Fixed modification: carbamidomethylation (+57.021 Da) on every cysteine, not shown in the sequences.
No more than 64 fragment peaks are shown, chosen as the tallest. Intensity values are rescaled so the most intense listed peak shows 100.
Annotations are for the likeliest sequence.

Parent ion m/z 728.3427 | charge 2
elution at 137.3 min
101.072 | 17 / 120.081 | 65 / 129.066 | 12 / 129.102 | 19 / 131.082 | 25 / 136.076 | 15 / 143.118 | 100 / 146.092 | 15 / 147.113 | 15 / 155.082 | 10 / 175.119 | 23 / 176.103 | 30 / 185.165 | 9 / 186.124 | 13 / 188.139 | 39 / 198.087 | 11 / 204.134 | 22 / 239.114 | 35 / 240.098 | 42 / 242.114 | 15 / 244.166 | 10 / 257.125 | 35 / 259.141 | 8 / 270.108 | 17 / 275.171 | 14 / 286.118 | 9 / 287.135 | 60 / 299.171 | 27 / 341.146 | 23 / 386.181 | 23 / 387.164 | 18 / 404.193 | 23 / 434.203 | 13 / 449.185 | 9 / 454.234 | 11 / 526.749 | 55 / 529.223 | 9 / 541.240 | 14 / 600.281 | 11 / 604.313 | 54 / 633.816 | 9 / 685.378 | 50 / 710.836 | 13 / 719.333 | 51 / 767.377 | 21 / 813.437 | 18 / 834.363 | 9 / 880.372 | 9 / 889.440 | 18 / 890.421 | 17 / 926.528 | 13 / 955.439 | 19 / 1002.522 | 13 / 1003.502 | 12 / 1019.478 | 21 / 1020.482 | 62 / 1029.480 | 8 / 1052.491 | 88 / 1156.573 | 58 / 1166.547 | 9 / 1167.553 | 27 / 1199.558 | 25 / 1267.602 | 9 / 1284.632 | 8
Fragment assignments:
mz,ion
147.113,y1
204.134,y2
275.171,y3
604.313,y6
767.377,y7
955.439,y9
1052.491,y10
526.749,y10(2+)
1199.558,y11
600.281,y11(2+)
257.125,b2
404.193,b3
129.102,y1-H2O
186.124,y2-H2O
239.114,b2-H2O
240.098,b2-NH3
386.181,b3-H2O
387.164,b3-NH3
541.240,b5-NH3
834.363,b7-H2O
101.072,a1
719.333,p-H2O(2+)
129.066,int. AG
155.082,int. PG
449.185,int. PGMY
120.081,immonium F
136.076,immonium Y
ID: QQFPGMYPTMAGK (0.99)
Theoretical neutral mass: 1454.6686 Da | Mass error: +1.5 ppm | Bond coverage: 8 of 12 | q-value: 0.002 | Residues the ladder does not order: G5-M6, P8-M10

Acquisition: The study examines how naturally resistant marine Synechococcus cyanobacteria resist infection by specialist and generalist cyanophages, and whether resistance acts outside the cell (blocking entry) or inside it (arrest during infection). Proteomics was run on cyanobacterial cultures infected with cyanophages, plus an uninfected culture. Sample details: organism: Synechococcus; treatment: cyanophage infection. The peptides result from digestion with trypsin. For these measurements the instrument was Q Exactive and fragmentation was done by HCD.